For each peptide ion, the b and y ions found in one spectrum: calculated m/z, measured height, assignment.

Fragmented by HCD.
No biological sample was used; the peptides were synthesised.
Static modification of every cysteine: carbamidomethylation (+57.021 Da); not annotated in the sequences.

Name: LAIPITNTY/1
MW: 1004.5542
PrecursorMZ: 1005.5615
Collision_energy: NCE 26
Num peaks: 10
185.128 1 b2
283.129 2 y2
298.213 3 b3
395.265 10 b4
498.219 6 y4
508.349 6 b5
609.397 5 b6
708.356 100 y6
723.440 4 b7
821.440 11 y7

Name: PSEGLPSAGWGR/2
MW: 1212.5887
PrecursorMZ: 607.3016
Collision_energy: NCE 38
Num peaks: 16
175.119 8 y1
185.092 20 b2
232.140 3 y2
314.135 5 b3
365.685 3 y7^2+
371.156 21 b4
418.220 2 y3
475.241 5 y4
484.240 2 b5
546.278 5 y5
633.310 8 y6
730.363 100 y7
843.447 5 y8
900.469 17 y9
1029.511 12 y10
1116.543 21 y11

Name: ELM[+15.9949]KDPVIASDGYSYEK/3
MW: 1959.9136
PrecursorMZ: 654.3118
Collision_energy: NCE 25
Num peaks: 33
147.113 5 y1
243.134 5 b2
276.155 4 y2
365.676 11 b6^2+
390.169 3 b3
415.210 13 b7^2+
431.185 2 y7^2+
439.219 6 y3
471.752 19 b8^2+
474.701 9 y8^2+
507.270 14 b9^2+
510.219 12 y9^2+
518.264 2 b4
526.251 18 y4
550.786 4 b10^2+
566.761 15 y10^2+
608.300 2 b11^2+
616.296 4 y11^2+
633.291 14 b5
636.811 2 b12^2+
664.822 2 y12^2+
689.314 11 y5
730.344 13 b6
746.336 48 y6
786.383 3 y14^2+
829.412 78 b7
859.901 9 y15^2+
861.362 45 y7
942.496 18 b8
948.395 100 y8
1013.534 5 b9
1019.432 91 y9
1132.516 33 y10

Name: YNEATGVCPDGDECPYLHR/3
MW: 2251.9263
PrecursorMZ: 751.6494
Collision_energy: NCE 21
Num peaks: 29
175.119 4 y1
278.114 49 b2
312.178 4 y2
343.193 3 y5^2+
407.156 30 b3
423.208 3 y6^2+
425.262 2 y3
478.193 19 b4
487.729 2 y7^2+
573.753 6 y9^2+
579.241 10 b5
631.267 2 y10^2+
636.262 3 b6
679.793 28 y11^2+
685.378 10 y5
735.331 10 b7
759.809 67 y12^2+
809.343 14 y13^2+
837.854 79 y14^2+
888.377 100 y15^2+
895.361 3 b8
923.896 62 y16^2+
974.451 3 y7
988.417 56 y17^2+
1045.439 10 y18^2+
1146.500 3 y9
1261.527 1 y10
1358.579 7 y11
1518.610 1 y12